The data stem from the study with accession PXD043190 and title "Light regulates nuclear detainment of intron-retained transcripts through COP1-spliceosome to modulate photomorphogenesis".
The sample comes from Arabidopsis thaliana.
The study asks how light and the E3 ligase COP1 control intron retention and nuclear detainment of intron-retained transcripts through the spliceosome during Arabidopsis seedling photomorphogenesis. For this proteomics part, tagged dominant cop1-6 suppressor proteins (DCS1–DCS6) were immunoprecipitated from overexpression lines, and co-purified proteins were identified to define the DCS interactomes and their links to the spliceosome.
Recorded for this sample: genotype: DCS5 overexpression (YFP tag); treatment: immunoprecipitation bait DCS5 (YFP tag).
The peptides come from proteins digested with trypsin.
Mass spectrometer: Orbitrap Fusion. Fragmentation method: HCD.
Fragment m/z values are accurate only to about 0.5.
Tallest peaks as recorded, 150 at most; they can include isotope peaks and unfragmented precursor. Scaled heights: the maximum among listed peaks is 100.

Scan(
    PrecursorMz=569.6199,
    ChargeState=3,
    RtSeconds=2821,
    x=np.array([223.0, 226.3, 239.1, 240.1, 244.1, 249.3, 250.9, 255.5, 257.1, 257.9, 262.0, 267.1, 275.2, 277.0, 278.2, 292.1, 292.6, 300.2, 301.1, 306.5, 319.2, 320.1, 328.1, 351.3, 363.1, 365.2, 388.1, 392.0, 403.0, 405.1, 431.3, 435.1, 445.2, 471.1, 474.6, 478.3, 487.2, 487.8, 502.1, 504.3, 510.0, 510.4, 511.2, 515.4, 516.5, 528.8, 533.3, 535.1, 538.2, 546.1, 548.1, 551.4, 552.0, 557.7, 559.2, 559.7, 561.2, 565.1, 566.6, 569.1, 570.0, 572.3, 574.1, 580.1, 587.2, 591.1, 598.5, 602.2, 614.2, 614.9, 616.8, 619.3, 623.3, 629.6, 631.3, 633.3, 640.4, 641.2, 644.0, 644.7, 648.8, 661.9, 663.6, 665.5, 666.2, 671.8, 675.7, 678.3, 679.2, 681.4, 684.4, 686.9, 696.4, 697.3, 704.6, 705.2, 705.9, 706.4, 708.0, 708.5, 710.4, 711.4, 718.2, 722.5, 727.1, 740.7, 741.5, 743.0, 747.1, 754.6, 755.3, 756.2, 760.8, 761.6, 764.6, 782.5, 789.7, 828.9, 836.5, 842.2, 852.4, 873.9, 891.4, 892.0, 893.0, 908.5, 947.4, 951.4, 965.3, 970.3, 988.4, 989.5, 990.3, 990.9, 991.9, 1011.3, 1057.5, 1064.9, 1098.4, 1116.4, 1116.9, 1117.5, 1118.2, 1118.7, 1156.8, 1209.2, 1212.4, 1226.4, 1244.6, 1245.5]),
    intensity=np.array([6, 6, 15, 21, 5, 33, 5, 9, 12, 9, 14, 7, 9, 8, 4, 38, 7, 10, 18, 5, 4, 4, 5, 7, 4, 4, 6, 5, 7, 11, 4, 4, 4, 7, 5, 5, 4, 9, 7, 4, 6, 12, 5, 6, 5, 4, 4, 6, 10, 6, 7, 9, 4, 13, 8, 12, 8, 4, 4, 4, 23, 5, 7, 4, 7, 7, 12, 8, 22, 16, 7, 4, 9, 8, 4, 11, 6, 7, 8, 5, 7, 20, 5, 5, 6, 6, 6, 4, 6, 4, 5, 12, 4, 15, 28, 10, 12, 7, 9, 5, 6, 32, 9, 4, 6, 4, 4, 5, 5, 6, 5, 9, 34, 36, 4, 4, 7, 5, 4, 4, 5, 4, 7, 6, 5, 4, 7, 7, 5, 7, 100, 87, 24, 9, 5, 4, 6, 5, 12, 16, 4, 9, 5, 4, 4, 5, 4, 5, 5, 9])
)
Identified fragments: y2 +DK 262.0, y3 +T 363.1, y4 +F 510.4, y5 +M 641.2, y7 +SY 891.4, y8 +P 988.4, y9 +K 1116.4, y10 +Q 1244.6, y11^2 +Y 704.6, y12^2 +I 760.8, b3 +SVI 300.2
Plausible peptides: {"SVIYQKPSYMFTDK": "confident"}
Modified residues: none
Chemical formula: C79H119N17O23S
Calculated monoisotopic mass: 1705.8385 Da
Backbone bonds with an ion: 10 of 13
Specificity: one end was not made by the enzyme